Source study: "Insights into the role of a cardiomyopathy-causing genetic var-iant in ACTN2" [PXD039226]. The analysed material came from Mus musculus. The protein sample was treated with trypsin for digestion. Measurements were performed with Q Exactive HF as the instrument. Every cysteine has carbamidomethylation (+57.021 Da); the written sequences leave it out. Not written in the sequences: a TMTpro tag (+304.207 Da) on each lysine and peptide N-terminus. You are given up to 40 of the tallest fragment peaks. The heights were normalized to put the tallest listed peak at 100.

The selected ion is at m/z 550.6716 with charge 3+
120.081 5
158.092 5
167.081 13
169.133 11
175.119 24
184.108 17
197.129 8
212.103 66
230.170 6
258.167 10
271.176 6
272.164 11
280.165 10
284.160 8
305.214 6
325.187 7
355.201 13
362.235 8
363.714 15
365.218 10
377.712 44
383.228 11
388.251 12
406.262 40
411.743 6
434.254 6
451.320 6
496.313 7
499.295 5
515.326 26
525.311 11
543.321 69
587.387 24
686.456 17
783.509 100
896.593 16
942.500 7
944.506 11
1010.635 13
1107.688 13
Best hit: THPNLPVSVILR
Est. probability: 99%
Not ruled out: nothing close
Modifications: only the fixed ones
Share of listed intensity explained: 81%
Bond coverage: 8 of 11
Protein match: Alpha-fetoprotein (Afp, P02772)
Position in protein: 357-368
Taxon: Mus musculus
Observed mass: 1648.993 Da
Order not shown by the fragments: S8-L11
What each peak is: y1-NH3 = 158.092, int. PV-CO = 169.133, y1 = 175.119, int. PN-CO = 184.108, int. PV = 197.129, int. PN = 212.103, y2-NH3 = 271.176, b2 2+ = 272.164, int. PVS = 284.160, whole tag = 305.214, int. PNL = 325.187, b4 2+ = 377.712, int. PVSV = 383.228, b1 = 406.262, b5 2+ = 434.254, int. PVSVI = 496.313, a2 = 515.326, b2-H2O = 525.311, b2 = 543.321, y5 = 587.387, y6 = 686.456, y7 = 783.509, y8 = 896.593, y9 = 1010.635, y10 = 1107.688